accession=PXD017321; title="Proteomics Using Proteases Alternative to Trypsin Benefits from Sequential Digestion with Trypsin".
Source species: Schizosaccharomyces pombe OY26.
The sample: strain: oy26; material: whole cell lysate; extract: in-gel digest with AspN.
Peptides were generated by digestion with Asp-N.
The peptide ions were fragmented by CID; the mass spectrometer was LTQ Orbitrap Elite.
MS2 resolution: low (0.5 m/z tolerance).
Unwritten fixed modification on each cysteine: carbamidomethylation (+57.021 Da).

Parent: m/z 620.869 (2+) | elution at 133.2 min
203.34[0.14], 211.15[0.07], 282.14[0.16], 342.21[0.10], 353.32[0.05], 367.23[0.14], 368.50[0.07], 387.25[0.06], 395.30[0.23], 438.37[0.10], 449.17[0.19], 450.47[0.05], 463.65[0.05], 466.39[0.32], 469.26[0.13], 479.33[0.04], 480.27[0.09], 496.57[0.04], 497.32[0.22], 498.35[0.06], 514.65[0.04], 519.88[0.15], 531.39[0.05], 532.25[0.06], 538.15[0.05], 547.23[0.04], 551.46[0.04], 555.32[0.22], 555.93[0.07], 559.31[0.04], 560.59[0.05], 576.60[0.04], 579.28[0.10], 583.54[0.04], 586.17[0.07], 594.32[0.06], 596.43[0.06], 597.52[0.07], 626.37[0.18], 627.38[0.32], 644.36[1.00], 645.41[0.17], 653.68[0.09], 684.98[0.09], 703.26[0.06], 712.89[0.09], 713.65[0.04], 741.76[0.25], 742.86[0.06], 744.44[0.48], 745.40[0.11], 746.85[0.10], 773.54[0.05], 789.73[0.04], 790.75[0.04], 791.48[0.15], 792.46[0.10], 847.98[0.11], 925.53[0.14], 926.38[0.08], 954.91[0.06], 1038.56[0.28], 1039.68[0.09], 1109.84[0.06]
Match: ATNPLFPLAIAL - very high, 99%
Formula: C60H97N13O15 | Calculated mass: 1239.7227 Da | Taxon: Schizosaccharomyces pombe | Neutral mass: 1239.723 Da | Termini: one end was not made by the enzyme | Residues the ladder does not order: A1-L5, P7-L8, A11-L12
Assigned peaks:
m/z 203.34: y2
m/z 367.23: b4-NH3
m/z 387.25: y4
m/z 469.26: a5
m/z 479.33: b5-H2O
m/z 480.27: b5-NH3
m/z 497.32: b5
m/z 498.35: b5 M+1
m/z 597.52: y6
m/z 626.37: b6-H2O
m/z 627.38: b6-NH3
m/z 644.36: b6
m/z 645.41: b6 M+1
m/z 744.44: y7
m/z 745.40: y7 M+1
m/z 925.53: b9
m/z 926.38: b9 M+1
m/z 1038.56: b10
m/z 1039.68: b10 M+1